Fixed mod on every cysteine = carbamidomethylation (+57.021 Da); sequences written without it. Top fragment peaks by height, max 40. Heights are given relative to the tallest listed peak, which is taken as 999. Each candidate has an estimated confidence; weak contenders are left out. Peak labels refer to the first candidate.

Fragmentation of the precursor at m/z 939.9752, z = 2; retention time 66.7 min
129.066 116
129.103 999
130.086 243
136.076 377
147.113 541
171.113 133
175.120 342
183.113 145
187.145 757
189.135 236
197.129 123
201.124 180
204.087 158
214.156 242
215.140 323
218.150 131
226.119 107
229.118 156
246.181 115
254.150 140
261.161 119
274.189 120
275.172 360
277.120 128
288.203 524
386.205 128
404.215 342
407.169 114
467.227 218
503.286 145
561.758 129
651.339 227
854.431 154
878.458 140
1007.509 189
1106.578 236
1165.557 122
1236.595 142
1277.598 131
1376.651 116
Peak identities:
129.066,GA internal
129.103,y1-H2O
130.086,y1-NH3
147.113,y1
187.145,a2
197.129,b2-H2O
201.124,y2-NH3
215.140,b2
218.150,y2
229.118,VE internal
275.172,y3
277.120,EF internal
386.205,y4-H2O
404.215,y4
503.286,y5
854.431,b8-H2O
878.458,y8
1007.509,y9
1106.578,y10
1277.598,b11
1376.651,b12
Best candidate: TLEDGEKVEFEVVEGAK
Estimated probability: 99%
Mods: none
Formula: C82H131N19O31
Cleavages seen: 10 of 16
Stretches of unproven order: T1-L2, E3-K7, F10-E11

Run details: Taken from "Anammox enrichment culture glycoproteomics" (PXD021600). Organisms in this study: Candidatus Kuenenia stuttgartensis and Candidatus Brocadia sapporoensis. Sample details: material: enrichment culture biomass. The proteins were cleaved with trypsin. Instrument used: Q Exactive. Fragmentation used: HCD.